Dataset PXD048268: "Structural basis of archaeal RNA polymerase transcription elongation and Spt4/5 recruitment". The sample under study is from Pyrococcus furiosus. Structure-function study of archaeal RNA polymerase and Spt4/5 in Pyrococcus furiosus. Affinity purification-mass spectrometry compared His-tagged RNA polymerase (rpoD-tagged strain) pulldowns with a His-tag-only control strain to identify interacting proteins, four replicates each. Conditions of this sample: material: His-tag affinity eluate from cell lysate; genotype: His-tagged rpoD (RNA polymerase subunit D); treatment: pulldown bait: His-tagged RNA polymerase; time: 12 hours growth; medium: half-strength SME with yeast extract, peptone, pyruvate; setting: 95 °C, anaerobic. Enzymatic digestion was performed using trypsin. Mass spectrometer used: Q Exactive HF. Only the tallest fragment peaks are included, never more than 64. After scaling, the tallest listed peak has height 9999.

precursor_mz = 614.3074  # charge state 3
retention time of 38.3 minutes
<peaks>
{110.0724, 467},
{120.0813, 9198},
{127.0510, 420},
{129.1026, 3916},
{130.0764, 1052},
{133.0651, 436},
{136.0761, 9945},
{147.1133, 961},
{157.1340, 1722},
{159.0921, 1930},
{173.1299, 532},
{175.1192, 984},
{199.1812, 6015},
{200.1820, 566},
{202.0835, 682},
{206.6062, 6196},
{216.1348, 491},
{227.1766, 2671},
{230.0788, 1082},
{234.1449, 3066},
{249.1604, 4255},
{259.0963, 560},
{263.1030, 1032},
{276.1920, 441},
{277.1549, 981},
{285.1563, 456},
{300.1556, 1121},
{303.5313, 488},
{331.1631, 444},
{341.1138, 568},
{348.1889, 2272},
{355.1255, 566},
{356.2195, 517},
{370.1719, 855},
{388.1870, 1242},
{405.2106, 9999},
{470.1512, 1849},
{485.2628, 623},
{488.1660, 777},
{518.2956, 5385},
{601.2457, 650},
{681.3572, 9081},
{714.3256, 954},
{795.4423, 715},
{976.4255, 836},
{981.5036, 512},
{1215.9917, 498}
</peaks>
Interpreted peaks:
- y(1) +K, 147.1133
- y(2) +S, 234.1449
- y(3) +N, 348.1889
- y(4) +G, 405.2106
- y(5) +I, 518.2956
- y(6) +Y, 681.3572
- b(2) +II, 227.1766
- b(3) +E, 356.2195
- b(4) +E, 485.2628
- b(6) +ND, 714.3256
- b(8) +FD, 976.4255
- y(1)-H2O, 129.1026
- y(2)-H2O, 216.1348
- y(3)-NH3, 331.1631
- y(4)-NH3, 388.1870
- a(2), 199.1812
- int. NS, 202.0835
- int. ND, 230.0788
- int. IY-CO, 249.1604
- int. DF, 263.1030
- int. IY, 277.1549
- int. IGN, 285.1563
- int. DAI, 300.1556
- int. EEND, 488.1660
- immonium F, 120.0813
- immonium Y, 136.0761
First choice: IIEENDFDAIYIGNSK (near certain)
Calculated mass: 1839.8891 Da; Matched intensity: 78%; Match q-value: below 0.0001; From protein: PUA domain-containing protein (PF0071, Q8U4L1); Residues: 102-117; Organism: Pyrococcus furiosus; Residues the ladder does not order: N5-D6, F7-D8, A9-I10